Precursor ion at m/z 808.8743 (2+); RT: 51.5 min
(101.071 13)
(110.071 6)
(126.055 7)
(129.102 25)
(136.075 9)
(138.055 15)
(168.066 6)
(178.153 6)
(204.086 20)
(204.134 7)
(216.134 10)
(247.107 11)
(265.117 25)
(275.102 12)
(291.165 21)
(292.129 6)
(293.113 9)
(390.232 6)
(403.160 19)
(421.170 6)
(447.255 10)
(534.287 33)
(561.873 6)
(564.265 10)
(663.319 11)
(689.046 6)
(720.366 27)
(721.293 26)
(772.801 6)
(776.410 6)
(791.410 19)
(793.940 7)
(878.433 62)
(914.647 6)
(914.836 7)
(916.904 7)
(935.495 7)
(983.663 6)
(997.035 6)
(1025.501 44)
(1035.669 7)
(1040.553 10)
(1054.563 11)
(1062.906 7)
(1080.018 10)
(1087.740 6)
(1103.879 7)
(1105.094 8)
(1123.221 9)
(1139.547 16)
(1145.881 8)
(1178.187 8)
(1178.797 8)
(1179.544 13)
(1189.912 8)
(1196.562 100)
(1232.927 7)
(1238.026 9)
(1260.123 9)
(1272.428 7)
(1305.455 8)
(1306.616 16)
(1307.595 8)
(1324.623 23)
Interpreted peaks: 204.134 [y2 +KG] | 291.165 [y3 +S] | 390.232 [y4 +V] | 447.255 [y5 +G] | 534.287 [y6 +S] | 720.366 [y7 +W] | 791.410 [y8 +A] | 878.433 [y9 +S] | 1025.501 [y10 +F] | 1139.547 [y11 +N] | 1196.562 [y12 +G] | 1324.623 [y13 +Q] | 293.113 [b2 +EY] | 421.170 [b3 +Q] | 1179.544 [y12-NH3] | 1306.616 [y13-H2O] | 1307.595 [y13-NH3] | 275.102 [b2-H2O] | 403.160 [b3-H2O] | 721.293 [b6-H2O] | 265.117 [a2] | 216.134 [int. SK] | 292.129 [int. YQ] | 101.071 [immonium Q] | 136.075 [immonium Y]
Candidate: EYQGNFSAWSGVSKG
Assignment confidence: 0.99
Molecular formula: C72H101N19O24 | Monoisotopic mass: 1615.7267 Da | Matched intensity: 62% | Backbone bonds with an ion: 12 of 14 | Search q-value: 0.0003 | From protein: Cytokine receptor common subunit gamma (IL2RG, Q95118) | Protein positions: 315-329 | Protein's organism: Bos taurus | Neutral mass: 1615.734 Da

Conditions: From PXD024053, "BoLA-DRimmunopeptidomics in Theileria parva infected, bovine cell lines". Derived from Bos taurus. No digest: the peptides were measured without adding a protease.